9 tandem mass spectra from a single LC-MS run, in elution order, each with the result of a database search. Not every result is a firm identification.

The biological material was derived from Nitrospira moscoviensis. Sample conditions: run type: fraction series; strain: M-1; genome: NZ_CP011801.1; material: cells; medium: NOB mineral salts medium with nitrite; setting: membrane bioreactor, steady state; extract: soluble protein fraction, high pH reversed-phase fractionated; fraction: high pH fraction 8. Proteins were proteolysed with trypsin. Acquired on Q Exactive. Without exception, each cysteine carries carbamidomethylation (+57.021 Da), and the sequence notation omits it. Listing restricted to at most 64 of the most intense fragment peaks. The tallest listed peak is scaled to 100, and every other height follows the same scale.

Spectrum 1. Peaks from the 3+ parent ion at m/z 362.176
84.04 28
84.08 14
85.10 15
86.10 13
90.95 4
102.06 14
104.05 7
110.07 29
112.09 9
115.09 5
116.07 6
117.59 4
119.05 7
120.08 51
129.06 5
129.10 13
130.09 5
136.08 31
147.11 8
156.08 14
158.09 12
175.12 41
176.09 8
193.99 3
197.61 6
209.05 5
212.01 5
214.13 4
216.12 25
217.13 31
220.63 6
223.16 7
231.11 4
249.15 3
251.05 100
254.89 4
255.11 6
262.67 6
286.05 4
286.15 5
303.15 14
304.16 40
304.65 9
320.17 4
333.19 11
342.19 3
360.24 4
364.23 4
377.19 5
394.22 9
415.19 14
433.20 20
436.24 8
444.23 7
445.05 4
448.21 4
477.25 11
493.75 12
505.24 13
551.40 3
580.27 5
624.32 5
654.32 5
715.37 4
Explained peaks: 120.08 = imm. F, 175.12 = y1, 304.16 = y2, 136.08 = imm. Y, 84.04 = imm. E-H2O, 433.20 = y3, 102.06 = imm. E, 415.19 = y3-H2O, 303.15 = b2-NH3, 505.24 = b4, 158.09 = y1-NH3, 477.25 = a4, 112.09 = imm. R-NH3, 286.15 = y2-H2O, 377.19 = b3, 580.27 = y4, 320.17 = b2
Peptide: YRGQFEER
Probability correct: 99%
Formula: C47H69N15O15; Intensity explained: 40%; Bonds covered: 6 of 7; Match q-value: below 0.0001; Residues the ladder does not order: Y1-R2

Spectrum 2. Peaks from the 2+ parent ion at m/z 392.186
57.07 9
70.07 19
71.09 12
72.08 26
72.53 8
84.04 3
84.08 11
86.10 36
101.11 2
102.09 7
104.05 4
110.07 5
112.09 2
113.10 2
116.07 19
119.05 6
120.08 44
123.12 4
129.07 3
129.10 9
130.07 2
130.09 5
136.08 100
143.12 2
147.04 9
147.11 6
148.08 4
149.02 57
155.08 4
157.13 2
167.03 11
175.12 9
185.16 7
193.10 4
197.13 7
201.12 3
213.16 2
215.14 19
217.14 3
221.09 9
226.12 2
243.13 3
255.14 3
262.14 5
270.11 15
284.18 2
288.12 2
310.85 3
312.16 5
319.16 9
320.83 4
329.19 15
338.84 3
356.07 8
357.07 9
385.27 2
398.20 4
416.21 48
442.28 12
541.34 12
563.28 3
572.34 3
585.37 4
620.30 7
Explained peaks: 136.08 = imm. Y, 416.21 = y4, 120.08 = imm. F, 70.07 = imm. P, 270.11 = int. PGD, 84.08 = imm. K-NH3, 129.10 = y1-H2O, 221.09 = b2, 319.16 = y3, 620.30 = y6, 147.11 = y1, 262.14 = y2, 130.09 = y1-NH3, 193.10 = a2, 398.20 = y4-H2O, 563.28 = y5, 101.11 = imm. K
Peptide: YGFPGDK
Probability correct: 99%
Formula: C37H50N8O11; Intensity explained: 44%; Bonds covered: 6 of 6; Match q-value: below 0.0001; Residues the ladder does not order: none

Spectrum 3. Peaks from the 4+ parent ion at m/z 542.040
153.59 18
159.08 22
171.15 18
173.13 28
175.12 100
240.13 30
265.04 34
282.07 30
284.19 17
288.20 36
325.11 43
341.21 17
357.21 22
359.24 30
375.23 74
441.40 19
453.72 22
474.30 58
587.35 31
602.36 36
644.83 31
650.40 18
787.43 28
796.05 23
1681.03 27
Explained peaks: 175.12 = y1, 375.23 = y3, 474.30 = y4, 288.20 = y2, 602.36 = y5, 644.83 = b13++, 240.13 = b3-H2O, 159.08 = b2, 357.21 = b4
Peptide: GTVVLAGHSHTVEFQQVSLR
Probability correct: 90%
Formula: C95H153N29O29; Intensity explained: 50%; Bonds covered: 8 of 19; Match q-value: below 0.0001; Residues the ladder does not order: G1-T2, L5-E13, F14-Q15

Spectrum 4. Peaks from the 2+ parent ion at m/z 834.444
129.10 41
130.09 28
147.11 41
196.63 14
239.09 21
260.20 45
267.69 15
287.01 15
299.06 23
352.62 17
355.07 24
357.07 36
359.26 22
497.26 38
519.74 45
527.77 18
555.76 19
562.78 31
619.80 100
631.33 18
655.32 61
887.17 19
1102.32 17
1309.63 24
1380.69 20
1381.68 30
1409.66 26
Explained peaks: 619.80 = b11++, 655.32 = b12++, 260.20 = y2, 147.11 = y1, 129.10 = y1-H2O, 497.26 = b9++, 562.78 = b10++, 130.09 = y1-NH3, 1309.63 = b12, 359.26 = y3
Peptide: TVHGLRDDVMNAVLK
Probability correct: 90%
Formula: C71H122N22O22S; Intensity explained: 53%; Bonds covered: 6 of 14; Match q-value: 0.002; Residues the ladder does not order: T1-V9

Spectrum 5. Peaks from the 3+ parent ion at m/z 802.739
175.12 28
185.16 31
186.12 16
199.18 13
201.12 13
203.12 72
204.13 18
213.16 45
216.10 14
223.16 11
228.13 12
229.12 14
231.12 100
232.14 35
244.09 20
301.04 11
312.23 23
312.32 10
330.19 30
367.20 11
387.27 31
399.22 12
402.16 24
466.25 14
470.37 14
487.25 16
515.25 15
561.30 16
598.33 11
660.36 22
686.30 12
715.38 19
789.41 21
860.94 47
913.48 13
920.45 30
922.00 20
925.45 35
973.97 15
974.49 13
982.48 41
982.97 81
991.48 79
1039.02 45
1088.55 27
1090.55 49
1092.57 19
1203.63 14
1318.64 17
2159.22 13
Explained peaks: 231.12 = b2, 203.12 = a2, 860.94 = y15++, 1039.02 = y18++, 213.16 = int. VI, 982.48 = y17++, 925.45 = y16++, 185.16 = int. VI-CO, 387.27 = y3, 330.19 = b3, 175.12 = y1, 1088.55 = y19++, 244.09 = int. NE, 715.38 = y13++, 515.25 = y9-NH3++, 973.97 = y17-NH3++, 466.25 = y8++, 216.10 = int. NE-CO, 229.12 = int. DL, 913.48 = y8-H2O, 201.12 = int. DL-CO, 228.13 = int. IN
Peptide: VMVINEYQVNLGDESGRDLVR
Probability correct: 90%
Formula: C102H168N30O35S; Intensity explained: 52%; Bonds covered: 9 of 20; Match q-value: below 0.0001; Residues the ladder does not order: V1-M2, Y7-Q8, V9-D13, E14-D18, L19-V20

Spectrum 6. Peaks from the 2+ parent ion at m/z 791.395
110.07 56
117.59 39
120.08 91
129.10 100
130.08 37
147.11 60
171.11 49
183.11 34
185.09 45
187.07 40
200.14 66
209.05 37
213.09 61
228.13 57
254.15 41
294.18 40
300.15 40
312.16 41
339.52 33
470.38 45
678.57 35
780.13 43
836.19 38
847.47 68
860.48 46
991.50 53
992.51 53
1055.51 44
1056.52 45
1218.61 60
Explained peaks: 129.10 = y1-H2O, 147.11 = y1, 1056.52 = y9 isotope, 1055.51 = y9, 187.07 = b2, 300.15 = b3, 130.08 = y1-NH3
Peptide: EGINIM[Oxidation]MISTSEIK
Probability correct: 55%
Could also be: EGINIMM[Oxidation]ISTSEIK - 35%
Localization is not certain.

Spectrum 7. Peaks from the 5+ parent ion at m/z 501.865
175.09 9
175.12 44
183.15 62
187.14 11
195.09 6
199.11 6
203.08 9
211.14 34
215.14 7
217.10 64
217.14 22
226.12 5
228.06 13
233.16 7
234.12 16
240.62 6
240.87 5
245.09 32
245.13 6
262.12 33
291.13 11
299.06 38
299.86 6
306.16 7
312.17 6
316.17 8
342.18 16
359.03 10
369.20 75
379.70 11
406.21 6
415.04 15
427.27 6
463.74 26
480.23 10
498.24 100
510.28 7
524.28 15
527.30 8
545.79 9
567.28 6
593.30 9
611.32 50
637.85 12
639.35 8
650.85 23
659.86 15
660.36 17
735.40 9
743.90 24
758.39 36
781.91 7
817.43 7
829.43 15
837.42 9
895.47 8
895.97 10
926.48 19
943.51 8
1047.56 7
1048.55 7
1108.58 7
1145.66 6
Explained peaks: 498.24 = y4, 369.20 = y3, 183.15 = int. PI-CO, 611.32 = y5, 175.12 = y1, 758.39 = y6, 211.14 = int. PI, 262.12 = b2, 245.09 = b2-NH3, 463.74 = y8++, 217.14 = int. IM-CO, 926.48 = y8, 342.18 = int. PIM, 234.12 = a2, 829.43 = y7, 379.70 = y6++, 480.23 = y4-H2O, 316.17 = int. MLA, 895.47 = y16++, 306.16 = y5++, 781.91 = b14-NH3++, 245.13 = int. IM, 195.09 = int. GH, 240.62 = y4-H2O++, 312.17 = y2, 406.21 = y7-H2O++, 199.11 = int. TP
Peptide: FNPIMLAMRPHIGTPAFIEGHR
Probability correct: 90%
Formula: C114H177N33O27S2; Intensity explained: 60%; Bonds covered: 10 of 21; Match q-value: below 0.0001; Residues the ladder does not order: F1-N2, P3-L6, A7-T14

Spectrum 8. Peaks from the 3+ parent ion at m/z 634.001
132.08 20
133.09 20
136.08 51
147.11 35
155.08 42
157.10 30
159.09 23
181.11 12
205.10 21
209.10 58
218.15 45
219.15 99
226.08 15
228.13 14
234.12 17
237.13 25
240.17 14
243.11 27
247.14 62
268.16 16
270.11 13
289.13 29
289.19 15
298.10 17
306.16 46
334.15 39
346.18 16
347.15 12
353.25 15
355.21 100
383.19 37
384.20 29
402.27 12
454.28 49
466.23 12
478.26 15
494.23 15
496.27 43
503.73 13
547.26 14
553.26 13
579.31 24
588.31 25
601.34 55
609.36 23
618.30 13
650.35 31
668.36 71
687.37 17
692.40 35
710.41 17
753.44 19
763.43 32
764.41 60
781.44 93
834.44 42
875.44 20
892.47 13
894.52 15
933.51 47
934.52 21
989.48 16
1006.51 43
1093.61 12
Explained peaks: 219.15 = a2, 247.14 = b2, 218.15 = y2, 147.11 = y1, 289.19 = y3, 402.27 = y4, 1093.61 = y11
Peptide: FVFPGMQGGPLMHVIAAK
Probability correct: 90%
Formula: C89H138N22O20S2; Intensity explained: 14%; Bonds covered: 6 of 17; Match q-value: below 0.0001; Residues the ladder does not order: F1-V2, F3-Q7, G8-V14

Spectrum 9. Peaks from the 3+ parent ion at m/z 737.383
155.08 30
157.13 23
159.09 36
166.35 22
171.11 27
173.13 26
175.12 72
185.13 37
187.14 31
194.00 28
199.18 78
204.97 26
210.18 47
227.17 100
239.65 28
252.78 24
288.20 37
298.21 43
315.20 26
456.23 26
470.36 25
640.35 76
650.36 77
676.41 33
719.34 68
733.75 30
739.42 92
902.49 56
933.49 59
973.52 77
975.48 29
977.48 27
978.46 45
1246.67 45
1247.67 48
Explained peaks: 739.42 = y6, 650.36 = b6, 973.52 = y8, 640.35 = y5, 175.12 = y1, 902.49 = y7, 288.20 = y2, 977.48 = b9
Peptide: SALQHLPDDFIAYVSQHLR
Probability correct: 90%
Formula: C100H152N28O29; Intensity explained: 33%; Bonds covered: 8 of 18; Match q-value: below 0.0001; Residues the ladder does not order: S1-L6, P7-D9, F10-I11, S15-H17